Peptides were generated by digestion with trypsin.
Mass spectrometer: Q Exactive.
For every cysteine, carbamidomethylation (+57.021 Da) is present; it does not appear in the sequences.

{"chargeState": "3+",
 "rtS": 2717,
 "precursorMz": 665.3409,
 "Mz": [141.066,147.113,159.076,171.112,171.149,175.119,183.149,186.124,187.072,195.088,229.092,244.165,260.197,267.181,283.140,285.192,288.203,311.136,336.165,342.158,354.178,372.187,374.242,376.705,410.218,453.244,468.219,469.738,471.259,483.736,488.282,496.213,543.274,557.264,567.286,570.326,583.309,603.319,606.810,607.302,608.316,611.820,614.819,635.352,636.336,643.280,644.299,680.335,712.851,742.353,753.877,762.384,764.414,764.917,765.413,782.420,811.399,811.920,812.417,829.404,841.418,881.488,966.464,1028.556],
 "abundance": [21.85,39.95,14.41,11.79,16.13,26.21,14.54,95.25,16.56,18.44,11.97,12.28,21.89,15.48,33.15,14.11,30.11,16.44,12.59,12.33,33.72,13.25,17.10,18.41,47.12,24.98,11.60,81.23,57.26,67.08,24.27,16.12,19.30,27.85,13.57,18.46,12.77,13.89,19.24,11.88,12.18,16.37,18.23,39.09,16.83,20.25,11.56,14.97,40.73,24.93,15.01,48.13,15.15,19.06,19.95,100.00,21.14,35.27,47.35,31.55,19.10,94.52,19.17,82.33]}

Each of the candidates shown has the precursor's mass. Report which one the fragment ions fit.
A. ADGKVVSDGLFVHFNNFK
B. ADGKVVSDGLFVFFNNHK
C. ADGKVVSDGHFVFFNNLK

Answer: C

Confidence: 0.99
Identified fragments:
m/z 147.113: y1
m/z 159.076: a2
m/z 186.124: int. GK
m/z 187.072: b2
m/z 195.088: int. GH
m/z 229.092: int. NN
m/z 260.197: y2
m/z 285.192: int. GKV
m/z 342.158: int. GHF
m/z 354.178: b4-H2O
m/z 372.187: b4
m/z 374.242: y3
m/z 453.244: b5-H2O
m/z 471.259: b5
m/z 483.736: b10^2
m/z 488.282: y4
m/z 557.264: b11^2
m/z 570.326: b6
m/z 583.309: y9^2
m/z 603.319: y16^3
m/z 606.810: b12^2
m/z 611.820: y10^2
m/z 635.352: y5
m/z 680.335: b13^2
m/z 712.851: y12^2
m/z 753.877: b14^2
m/z 762.384: y13^2
m/z 782.420: y6
m/z 811.399: b9-H2O
m/z 811.920: y14^2
m/z 812.417: y14^2 13C
m/z 829.404: b9
m/z 881.488: y7
m/z 966.464: b10
m/z 1028.556: y8